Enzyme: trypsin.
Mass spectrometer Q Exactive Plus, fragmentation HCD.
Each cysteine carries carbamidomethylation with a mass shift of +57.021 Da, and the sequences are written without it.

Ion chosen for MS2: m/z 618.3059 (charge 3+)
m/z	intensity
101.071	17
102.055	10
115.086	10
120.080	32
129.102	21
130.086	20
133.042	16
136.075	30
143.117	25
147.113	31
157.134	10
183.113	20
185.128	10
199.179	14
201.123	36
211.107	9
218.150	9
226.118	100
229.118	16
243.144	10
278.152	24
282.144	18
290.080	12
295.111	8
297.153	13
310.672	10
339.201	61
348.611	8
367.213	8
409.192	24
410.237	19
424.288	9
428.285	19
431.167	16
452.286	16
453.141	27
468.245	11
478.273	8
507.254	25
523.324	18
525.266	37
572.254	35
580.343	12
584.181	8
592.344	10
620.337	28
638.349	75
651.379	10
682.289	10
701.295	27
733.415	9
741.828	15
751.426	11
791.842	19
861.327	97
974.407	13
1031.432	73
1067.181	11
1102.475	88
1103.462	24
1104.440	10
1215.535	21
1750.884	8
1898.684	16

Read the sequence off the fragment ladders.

At charge 3+, a precursor m/z of 618.3059 gives a neutral mass of 1851.896 Da.

y ladder, read from the C-terminal end, beginning with water plus a proton (19.018):
y1 147.113: +128.095 = K
y2 278.152: +131.039 = M
y3 409.192: +131.040 = M
y4 572.254: +163.062 = Y
y5 701.295: +129.041 = E
y6 861.327: +160.032 = C(+57.02)
y7 974.407: +113.080 = L/I
y8 1031.432: +57.025 = G
y9 1102.475: +71.043 = A
Step from the final y ion to the whole peptide (MH+): 750.43 = a gap, left open

b-ion ladder, read starting at the N-terminus, from a single proton (1.007):
b2 229.118: +228.111 = tentatively D + L/I, or E + V, or M + P, order unknown
b? 525.266: +296.148 = a gap, left open
b? 638.349: +113.083 = L/I
b? 751.426: +113.077 = L/I

Sequence with mass gaps: {228.111}{296.148}LLAGLCEYMMK. L stands for leucine or isoleucine, which have the same mass.

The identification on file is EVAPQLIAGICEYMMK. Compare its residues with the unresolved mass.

228.111 Da is EV, whose residues add up to 228.111.
296.148 Da is APQ, whose residues add up to 296.148.
Peptide mass: 1851.893 Da (calculated).

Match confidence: confident
Identified fragments: 101.071 immonium Q, 102.055 a(1), 129.102 y(1)-H2O, 130.086 y(1)-NH3, 133.042 immonium C(cam), 136.075 immonium Y, 147.113 y(1), 157.134 int(IA-CO), 185.128 int(IA), 201.123 a(2), 211.107 b(2)-H2O, 226.118 int(PQ), 229.118 b(2), 278.152 y(2), 282.144 b(3)-H2O, 290.080 int(CE), 295.111 int(YM), 297.153 int(APQ), 339.201 int(PQL), 409.192 y(3), 410.237 int(APQL), 431.167 y(6)++, 452.286 int(PQLI), 453.141 int(CEY), 507.254 b(5)-H2O, 523.324 int(PQLIA), 525.266 b(5), 572.254 y(4), 580.343 int(PQLIAG), 584.181 int(CEYM), 620.337 b(6)-H2O, 638.349 b(6), 701.295 y(5), 733.415 b(7)-H2O, 751.426 b(7), 861.327 y(6), 974.407 y(7), 1031.432 y(8), 1102.475 y(9), 1215.535 y(10)